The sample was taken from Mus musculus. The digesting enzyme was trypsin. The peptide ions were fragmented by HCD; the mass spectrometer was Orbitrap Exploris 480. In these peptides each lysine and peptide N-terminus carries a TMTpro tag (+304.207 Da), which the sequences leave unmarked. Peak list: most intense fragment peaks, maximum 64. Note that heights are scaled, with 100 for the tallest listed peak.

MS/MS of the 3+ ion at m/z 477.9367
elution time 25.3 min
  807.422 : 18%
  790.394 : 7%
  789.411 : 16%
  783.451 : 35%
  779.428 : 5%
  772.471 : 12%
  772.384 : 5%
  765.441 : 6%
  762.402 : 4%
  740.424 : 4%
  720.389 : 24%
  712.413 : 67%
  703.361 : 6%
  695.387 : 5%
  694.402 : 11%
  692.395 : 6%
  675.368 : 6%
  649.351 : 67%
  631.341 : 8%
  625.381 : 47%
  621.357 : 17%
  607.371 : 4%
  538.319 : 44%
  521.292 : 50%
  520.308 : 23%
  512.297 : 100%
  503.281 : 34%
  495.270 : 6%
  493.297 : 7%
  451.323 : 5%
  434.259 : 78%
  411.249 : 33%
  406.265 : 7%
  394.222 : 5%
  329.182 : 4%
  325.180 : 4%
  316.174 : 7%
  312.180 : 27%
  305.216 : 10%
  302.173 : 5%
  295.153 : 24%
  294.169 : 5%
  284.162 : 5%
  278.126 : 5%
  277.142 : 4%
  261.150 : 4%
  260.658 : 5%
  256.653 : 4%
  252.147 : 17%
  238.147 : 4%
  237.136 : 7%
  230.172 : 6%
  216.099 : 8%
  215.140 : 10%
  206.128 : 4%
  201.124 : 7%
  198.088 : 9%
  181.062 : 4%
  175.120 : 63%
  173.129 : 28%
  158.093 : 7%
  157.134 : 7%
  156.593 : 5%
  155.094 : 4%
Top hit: ESQASLTVHR
Reliability: 99%
Calculated mass: 1430.7802 Da; Error: +5.6 ppm; Bond coverage: 9 of 9; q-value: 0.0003; From protein: Microtubule-associated tumor suppressor candidate 2 homolog (Mtus2, Q3UHD3); Residues: 97-106; Organism: Mus musculus; Precursor neutral mass: 1430.788 Da
Fragment assignments:
156.593,y2^2+
158.093,y1-NH3
173.129,internal SL-CO
175.120,y1
198.088,internal SQ-H2O
201.124,internal SL
206.128,y3^2+
215.140,internal LT
216.099,internal SQ
237.136,internal VH
256.653,y4^2+
284.162,internal SLT-H2O
294.169,y2-H2O
295.153,y2-NH3
302.173,internal SLT
305.216,intact tag
312.180,y2
394.222,y3-NH3
406.265,a1
411.249,y3
434.259,b1
493.297,a2
495.270,y4-NH3
503.281,b2-H2O
512.297,y4
521.292,b2
607.371,y5-H2O
621.357,a3
625.381,y5
631.341,b3-H2O
649.351,b3
692.395,a4
694.402,y6-H2O
695.387,y6-NH3
703.361,b4-NH3
712.413,y6
720.389,b4
765.441,y7-H2O
779.428,a5
783.451,y7
789.411,b5-H2O
790.394,b5-NH3
807.422,b5